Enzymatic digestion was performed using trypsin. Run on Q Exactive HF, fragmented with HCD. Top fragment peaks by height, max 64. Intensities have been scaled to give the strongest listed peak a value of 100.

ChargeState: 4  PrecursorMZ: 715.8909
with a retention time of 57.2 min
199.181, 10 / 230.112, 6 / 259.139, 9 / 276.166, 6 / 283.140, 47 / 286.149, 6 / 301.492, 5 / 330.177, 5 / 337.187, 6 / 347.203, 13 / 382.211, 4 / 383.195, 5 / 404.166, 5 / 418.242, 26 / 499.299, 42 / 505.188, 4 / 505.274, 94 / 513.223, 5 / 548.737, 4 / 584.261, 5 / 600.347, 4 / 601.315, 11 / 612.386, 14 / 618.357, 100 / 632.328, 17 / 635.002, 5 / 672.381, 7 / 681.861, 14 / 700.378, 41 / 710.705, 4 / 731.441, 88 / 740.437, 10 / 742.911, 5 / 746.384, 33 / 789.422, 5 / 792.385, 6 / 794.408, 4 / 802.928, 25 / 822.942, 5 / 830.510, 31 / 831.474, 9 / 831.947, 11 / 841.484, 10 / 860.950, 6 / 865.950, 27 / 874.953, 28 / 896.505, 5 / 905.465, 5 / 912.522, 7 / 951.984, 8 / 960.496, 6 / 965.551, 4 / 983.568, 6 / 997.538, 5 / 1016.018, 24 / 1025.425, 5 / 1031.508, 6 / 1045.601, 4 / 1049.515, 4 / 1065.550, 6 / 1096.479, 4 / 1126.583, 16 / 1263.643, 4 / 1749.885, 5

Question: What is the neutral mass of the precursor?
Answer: 2859.534 Da, from (m/z − 1.00728) × 4.

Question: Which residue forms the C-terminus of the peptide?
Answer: R (arginine).

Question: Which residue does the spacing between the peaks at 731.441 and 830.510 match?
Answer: Here the gap is 99.069, a match for valine (V) with its residue mass of 99.068.

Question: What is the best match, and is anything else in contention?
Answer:
* ERFPAVPVTEHVEIGSPGQVLLSAATR	high

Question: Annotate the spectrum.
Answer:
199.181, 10 ? / 230.112, 6 int SAA / 259.139, 9 y2-NH3 / 276.166, 6 y2 / 283.140, 47 int PGQ / 286.149, 6 b2 / 301.492, 5 ? / 330.177, 5 y3-NH3 / 337.187, 6 ? / 347.203, 13 y3 / 382.211, 4 int PGQV / 383.195, 5 ? / 404.166, 5 ? / 418.242, 26 y4 / 499.299, 42 y10-H2O++ / 505.188, 4 ? / 505.274, 94 y5 / 513.223, 5 ? / 548.737, 4 ? / 584.261, 5 ? / 600.347, 4 y12++ / 601.315, 11 b5 / 612.386, 14 ? / 618.357, 100 y6 / 632.328, 17 b11++ / 635.002, 5 b18+++ / 672.381, 7 a6 / 681.861, 14 b12++ / 700.378, 41 b6 / 710.705, 4 b20+++ / 731.441, 88 y7 / 740.437, 10 ? / 742.911, 5 ? / 746.384, 33 b13++ / 789.422, 5 ? / 792.385, 6 ? / 794.408, 4 b14-NH3++ / 802.928, 25 b14++ / 822.942, 5 ? / 830.510, 31 y8 / 831.474, 9 ? / 831.947, 11 ? / 841.484, 10 ? / 860.950, 6 ? / 865.950, 27 b16-H2O++ / 874.953, 28 b16++ / 896.505, 5 b8 / 905.465, 5 ? / 912.522, 7 ? / 951.984, 8 b18++ / 960.496, 6 ? / 965.551, 4 ? / 983.568, 6 ? / 997.538, 5 b9 / 1016.018, 24 b19++ / 1025.425, 5 ? / 1031.508, 6 ? / 1045.601, 4 ? / 1049.515, 4 ? / 1065.550, 6 b20++ / 1096.479, 4 ? / 1126.583, 16 b10 / 1263.643, 4 b11 / 1749.885, 5 ?

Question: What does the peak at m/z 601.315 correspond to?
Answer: m/z 601.315, ion b5, the first 5 residues (ERFPA), charge 1+.

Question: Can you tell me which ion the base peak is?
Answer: m/z 618.357 is y6: the last 6 residues (LSAATR), charge 1+.

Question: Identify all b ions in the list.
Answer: b2, b5, b6, b8, b9, b10, b11, b12, b13, b14, b16, b18, b19 and b20.